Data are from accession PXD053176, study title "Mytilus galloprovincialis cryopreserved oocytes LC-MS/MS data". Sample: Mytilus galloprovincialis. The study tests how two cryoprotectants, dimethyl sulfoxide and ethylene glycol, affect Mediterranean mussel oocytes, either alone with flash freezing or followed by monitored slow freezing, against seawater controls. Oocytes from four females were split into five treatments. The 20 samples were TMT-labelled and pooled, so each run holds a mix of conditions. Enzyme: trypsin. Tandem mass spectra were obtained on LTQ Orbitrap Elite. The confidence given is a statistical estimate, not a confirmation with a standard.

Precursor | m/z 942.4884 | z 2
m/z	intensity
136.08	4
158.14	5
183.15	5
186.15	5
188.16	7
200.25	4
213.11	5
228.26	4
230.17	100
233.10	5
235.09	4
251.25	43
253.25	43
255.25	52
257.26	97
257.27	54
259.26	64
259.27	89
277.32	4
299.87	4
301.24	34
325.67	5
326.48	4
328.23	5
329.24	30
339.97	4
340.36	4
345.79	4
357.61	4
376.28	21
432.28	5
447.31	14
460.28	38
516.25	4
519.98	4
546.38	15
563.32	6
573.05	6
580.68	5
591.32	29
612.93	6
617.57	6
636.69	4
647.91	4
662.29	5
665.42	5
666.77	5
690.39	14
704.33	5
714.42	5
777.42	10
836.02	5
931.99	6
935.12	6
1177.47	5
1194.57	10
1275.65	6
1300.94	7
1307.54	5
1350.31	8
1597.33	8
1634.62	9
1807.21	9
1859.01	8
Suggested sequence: (tmt)-VMMVSAEDMDVAK(tmt) 99%
Formula: C74[13C]8H140N16[15N]2O25S3 | Calculated mass: 1882.9608 Da | Order not fixed by the main ion series: A6-D10
Matched peaks:
136.08	4	unknown
158.14	5	unknown
183.15	5	unknown
186.15	5	unknown
188.16	7	unknown
200.25	4	unknown
213.11	5	unknown
228.26	4	unknown
230.17	100	whole tag
233.10	5	unknown
235.09	4	unknown
251.25	43	unknown
253.25	43	unknown
255.25	52	unknown
257.26	97	unknown
257.27	54	unknown
259.26	64	unknown
259.27	89	unknown
277.32	4	unknown
299.87	4	unknown
301.24	34	a1
325.67	5	unknown
326.48	4	unknown
328.23	5	unknown
329.24	30	b1
339.97	4	unknown
340.36	4	unknown
345.79	4	unknown
357.61	4	unknown
376.28	21	y1
432.28	5	a2
447.31	14	y2
460.28	38	b2
516.25	4	unknown
519.98	4	unknown
546.38	15	y3
563.32	6	a3
573.05	6	unknown
580.68	5	unknown
591.32	29	b3
612.93	6	unknown
617.57	6	unknown
636.69	4	unknown
647.91	4	unknown
662.29	5	unknown
665.42	5	unknown
666.77	5	unknown
690.39	14	b4
704.33	5	y11-NH3(2+)
714.42	5	unknown
777.42	10	b5
836.02	5	unknown
931.99	6	unknown
935.12	6	unknown
1177.47	5	unknown
1194.57	10	y9
1275.65	6	y10-H2O
1300.94	7	unknown
1307.54	5	unknown
1350.31	8	unknown
1597.33	8	unknown
1634.62	9	unknown
1807.21	9	unknown
1859.01	8	unknown